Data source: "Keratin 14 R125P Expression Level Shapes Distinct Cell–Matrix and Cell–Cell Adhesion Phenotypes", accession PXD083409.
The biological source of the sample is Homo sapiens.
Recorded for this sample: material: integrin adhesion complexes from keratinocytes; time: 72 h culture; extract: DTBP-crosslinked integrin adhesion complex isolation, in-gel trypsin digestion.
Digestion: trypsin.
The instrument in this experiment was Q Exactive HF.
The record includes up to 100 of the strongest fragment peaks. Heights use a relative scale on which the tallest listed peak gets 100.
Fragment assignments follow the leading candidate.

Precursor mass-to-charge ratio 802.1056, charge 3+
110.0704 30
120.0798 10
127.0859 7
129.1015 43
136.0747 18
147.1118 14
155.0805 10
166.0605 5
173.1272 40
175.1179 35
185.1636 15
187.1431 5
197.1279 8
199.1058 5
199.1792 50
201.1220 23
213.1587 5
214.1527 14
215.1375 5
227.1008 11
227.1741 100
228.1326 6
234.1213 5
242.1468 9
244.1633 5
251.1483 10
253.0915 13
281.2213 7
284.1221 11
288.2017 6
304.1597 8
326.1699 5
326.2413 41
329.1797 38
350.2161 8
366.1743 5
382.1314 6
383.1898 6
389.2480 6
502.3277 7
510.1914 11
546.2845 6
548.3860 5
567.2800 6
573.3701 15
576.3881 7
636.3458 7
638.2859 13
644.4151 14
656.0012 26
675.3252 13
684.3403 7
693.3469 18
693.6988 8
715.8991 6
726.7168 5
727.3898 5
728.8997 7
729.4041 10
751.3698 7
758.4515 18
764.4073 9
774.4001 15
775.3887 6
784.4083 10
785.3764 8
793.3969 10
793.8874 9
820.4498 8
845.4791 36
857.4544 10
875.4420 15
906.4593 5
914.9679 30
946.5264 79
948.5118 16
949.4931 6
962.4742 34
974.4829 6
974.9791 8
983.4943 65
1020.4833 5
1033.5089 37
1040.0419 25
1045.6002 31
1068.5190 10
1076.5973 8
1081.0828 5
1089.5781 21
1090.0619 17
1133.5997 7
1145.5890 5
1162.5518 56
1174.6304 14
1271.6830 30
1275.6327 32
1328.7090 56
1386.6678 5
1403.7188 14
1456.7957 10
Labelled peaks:
y1	175.1179
y2	288.2017
y3	389.2480
y4	502.3277
y5	573.3701
y6	644.4151
y7	758.4515
y8	845.4791
y9	946.5264
y10	1045.6002
y11	1174.6304
y12	1271.6830
y12 2+	636.3458
y13	1328.7090
y14	1456.7957
y14 2+	728.8997
y16 2+	857.4544
y17 2+	914.9679
y18 2+	983.4943
y19 2+	1040.0419
y19 3+	693.6988
y20 2+	1089.5781
y20 3+	726.7168
y21 3+	764.4073
b2	227.1741
b3	326.2413
b5	576.3881
b7	820.4498
b8	948.5118
b9	1076.5973
y15-NH3 2+	784.4083
y17-NH3 2+	906.4593
y18-H2O 2+	974.4829
y18-NH3 2+	974.9791
a2	199.1792
a5	548.3860
int GP-CO	127.0859
int GP	155.0805
int VT-CO	173.1272
int LV-CO	185.1636
int LT-CO	187.1431
int LT-H2O	197.1279
int PE-CO	199.1058
int VT	201.1220
int LV	213.1587
int LT	215.1375
int PE	227.1008
int IH	251.1483
int HD	253.0915
int GPE	284.1221
int PEV	326.1699
int VIH	350.2161
int IHD	366.1743
int HDE	382.1314
int GPEV	383.1898
int HDEQ	510.1914
imm H	110.0704
y14 2+ iso1	729.4041
Putative peptide: ILVIHDEQKGPEVTSNAALTLR - probable, 90%
Calculated monoisotopic mass: 2403.3122 Da; Bonds covered: 21 of 21; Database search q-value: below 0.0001; Protein match: A disintegrin and metalloproteinase with thrombospondin motifs 1 (ADAMTS1, Q9UHI8); Position in protein: 309-330; Measured neutral mass: 2403.295 Da; Residues the ladder does not order: none